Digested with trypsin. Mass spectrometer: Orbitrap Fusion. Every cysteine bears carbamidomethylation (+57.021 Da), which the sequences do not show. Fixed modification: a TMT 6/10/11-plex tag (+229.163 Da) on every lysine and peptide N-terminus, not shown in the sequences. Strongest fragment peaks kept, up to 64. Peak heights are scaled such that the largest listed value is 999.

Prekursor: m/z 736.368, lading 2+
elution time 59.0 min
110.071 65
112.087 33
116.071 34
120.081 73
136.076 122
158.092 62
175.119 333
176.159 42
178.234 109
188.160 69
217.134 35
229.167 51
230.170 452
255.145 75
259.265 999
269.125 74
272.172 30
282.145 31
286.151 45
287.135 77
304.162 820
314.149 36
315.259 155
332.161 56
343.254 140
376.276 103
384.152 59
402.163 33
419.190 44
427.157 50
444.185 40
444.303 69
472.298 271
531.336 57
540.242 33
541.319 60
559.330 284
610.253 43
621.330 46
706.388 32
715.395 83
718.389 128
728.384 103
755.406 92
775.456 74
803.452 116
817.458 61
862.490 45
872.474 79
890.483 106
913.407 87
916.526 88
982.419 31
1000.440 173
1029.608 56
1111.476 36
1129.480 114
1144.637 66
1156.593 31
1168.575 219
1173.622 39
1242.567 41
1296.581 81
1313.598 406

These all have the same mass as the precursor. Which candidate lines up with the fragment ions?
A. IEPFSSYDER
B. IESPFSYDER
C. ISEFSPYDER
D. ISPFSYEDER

Result: B, IESPFSYDER. Matched b and y ions per candidate: 10 for A, 12 for B, 10 for C and 6 for D.

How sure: high, 99%
Marked peaks:
ion	m/z
imm(R-NH3)	112.087
imm(F)	120.081
imm(Y)	136.076
y1-NH3	158.092
y1	175.119
tag ion	230.170
y2-H2O	286.151
y2-NH3	287.135
y2	304.162
int SPF-H2O	314.149
a1	315.259
int SPF	332.161
b1	343.254
y3-NH3	402.163
y3	419.190
a2	444.303
b2	472.298
a3	531.336
b3-H2O	541.319
b3	559.330
int PFSYD	610.253
a5	775.456
b5	803.452
a6	862.490
b6-H2O	872.474
b6	890.483
y7	913.407
y8-H2O	982.419
y8	1000.440
y9-H2O	1111.476
y9	1129.480
b8	1168.575